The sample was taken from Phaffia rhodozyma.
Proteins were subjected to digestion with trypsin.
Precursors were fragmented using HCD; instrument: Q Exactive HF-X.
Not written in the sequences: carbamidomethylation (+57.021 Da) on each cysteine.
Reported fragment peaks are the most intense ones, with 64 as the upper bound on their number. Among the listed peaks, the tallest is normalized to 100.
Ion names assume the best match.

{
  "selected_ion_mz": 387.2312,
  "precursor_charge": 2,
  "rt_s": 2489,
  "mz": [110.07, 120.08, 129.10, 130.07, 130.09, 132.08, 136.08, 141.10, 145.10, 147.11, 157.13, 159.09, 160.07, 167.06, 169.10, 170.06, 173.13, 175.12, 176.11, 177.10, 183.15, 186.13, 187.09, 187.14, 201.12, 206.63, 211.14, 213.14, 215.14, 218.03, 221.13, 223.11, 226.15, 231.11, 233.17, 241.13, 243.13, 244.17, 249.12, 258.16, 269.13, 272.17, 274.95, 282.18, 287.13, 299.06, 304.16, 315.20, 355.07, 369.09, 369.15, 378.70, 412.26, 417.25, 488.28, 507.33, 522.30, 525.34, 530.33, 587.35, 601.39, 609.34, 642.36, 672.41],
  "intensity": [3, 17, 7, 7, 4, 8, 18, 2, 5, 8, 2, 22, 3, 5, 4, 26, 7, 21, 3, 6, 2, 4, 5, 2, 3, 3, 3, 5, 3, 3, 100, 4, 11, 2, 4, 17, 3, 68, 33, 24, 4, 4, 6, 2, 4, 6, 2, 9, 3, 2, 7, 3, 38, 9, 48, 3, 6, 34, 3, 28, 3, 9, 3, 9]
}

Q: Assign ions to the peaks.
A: imm(F) at 120.08, y1-H2O at 129.10, y1-NH3 at 130.09, int(PA-CO) at 141.10, y1 at 147.11, int(PA) at 169.10, int(LP-CO) at 183.15, y4^2 at 206.63, int(LP) at 211.14, a2 at 221.13, y2-H2O at 226.15, b2-H2O at 231.11, y2 at 244.17, b2 at 249.12, int(LPA) at 282.18, y3 at 315.20, y4 at 412.26, y5 at 525.34, b6-H2O at 609.34, y6 at 672.41

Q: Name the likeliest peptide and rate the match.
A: TFLPAPK, 0.99

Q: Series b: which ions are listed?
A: b2.